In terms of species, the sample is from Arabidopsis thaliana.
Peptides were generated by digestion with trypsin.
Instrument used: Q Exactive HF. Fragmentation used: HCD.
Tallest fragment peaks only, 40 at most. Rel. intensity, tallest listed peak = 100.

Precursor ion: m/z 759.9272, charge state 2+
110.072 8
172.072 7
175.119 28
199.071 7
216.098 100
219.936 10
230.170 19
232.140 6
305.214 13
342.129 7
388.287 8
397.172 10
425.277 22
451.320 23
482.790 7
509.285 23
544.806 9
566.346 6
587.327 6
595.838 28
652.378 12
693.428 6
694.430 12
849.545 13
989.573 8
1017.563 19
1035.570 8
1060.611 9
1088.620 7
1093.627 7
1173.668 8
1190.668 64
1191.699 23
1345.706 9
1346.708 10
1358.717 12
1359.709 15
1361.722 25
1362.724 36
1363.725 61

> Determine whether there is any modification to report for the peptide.
Yes (a TMTpro tag on K8).

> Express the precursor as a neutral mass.
(m/z − 1.00728) × 2 = 1517.840 Da.

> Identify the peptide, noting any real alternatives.
TNLPEDLK[TMTpro]ER, probability 99%

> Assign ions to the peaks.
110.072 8 unassigned
172.072 7 unassigned
175.119 28 y1
199.071 7 b2-NH3
216.098 100 b2
219.936 10 unassigned
230.170 19 unassigned
232.140 6 unassigned
305.214 13 whole tag
342.129 7 internal PED
388.287 8 unassigned
397.172 10 unassigned
425.277 22 unassigned
451.320 23 unassigned
482.790 7 y5 2+
509.285 23 unassigned
544.806 9 unassigned
566.346 6 unassigned
587.327 6 y7-NH3 2+
595.838 28 y7 2+
652.378 12 y8 2+
693.428 6 unassigned
694.430 12 unassigned
849.545 13 y4
989.573 8 unassigned
1017.563 19 unassigned
1035.570 8 unassigned
1060.611 9 unassigned
1088.620 7 unassigned
1093.627 7 unassigned
1173.668 8 unassigned
1190.668 64 y7
1191.699 23 unassigned
1345.706 9 unassigned
1346.708 10 unassigned
1358.717 12 unassigned
1359.709 15 unassigned
1361.722 25 unassigned
1362.724 36 unassigned
1363.725 61 unassigned

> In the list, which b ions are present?
b2.